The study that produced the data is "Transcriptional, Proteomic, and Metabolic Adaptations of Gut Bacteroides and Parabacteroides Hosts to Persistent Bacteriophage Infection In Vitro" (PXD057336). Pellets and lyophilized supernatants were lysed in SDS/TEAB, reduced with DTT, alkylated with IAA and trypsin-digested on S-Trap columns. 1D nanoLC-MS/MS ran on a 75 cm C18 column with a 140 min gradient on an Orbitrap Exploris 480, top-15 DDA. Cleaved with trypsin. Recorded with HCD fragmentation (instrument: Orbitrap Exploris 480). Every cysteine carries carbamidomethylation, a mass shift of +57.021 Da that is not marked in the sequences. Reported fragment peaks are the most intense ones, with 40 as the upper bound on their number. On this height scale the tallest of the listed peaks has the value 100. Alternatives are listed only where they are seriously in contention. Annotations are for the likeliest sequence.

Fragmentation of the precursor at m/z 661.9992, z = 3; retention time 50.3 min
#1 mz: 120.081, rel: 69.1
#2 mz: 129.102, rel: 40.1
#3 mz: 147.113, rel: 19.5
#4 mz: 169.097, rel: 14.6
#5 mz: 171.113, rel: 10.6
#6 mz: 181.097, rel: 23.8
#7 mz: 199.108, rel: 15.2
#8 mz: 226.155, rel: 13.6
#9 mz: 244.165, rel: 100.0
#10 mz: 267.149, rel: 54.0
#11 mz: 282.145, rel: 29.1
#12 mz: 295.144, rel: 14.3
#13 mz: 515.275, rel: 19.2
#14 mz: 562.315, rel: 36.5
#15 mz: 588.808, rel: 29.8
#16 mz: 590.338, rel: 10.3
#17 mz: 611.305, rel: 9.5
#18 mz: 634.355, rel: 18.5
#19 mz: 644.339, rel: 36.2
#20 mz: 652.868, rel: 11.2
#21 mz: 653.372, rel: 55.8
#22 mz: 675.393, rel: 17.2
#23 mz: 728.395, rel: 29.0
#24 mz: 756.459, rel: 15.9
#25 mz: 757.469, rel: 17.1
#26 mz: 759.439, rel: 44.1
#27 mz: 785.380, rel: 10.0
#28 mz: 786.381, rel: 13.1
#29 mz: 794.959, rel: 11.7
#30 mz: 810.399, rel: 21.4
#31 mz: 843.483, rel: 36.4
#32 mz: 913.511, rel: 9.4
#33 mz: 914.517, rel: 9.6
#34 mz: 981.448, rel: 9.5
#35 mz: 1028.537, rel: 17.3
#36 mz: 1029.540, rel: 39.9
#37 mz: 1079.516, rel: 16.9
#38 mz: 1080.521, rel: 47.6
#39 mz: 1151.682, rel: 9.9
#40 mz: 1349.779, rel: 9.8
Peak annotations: {"129.102": "y1-H2O", "147.113": "y1", "169.097": "b2-NH3", "611.305": "y5", "810.399": "y7", "1080.521": "y10"}
Leading candidate: GKTCLISGSGNVAQYTAEK
Estimated confidence: low, 60%
Observed mass: 1982.976 Da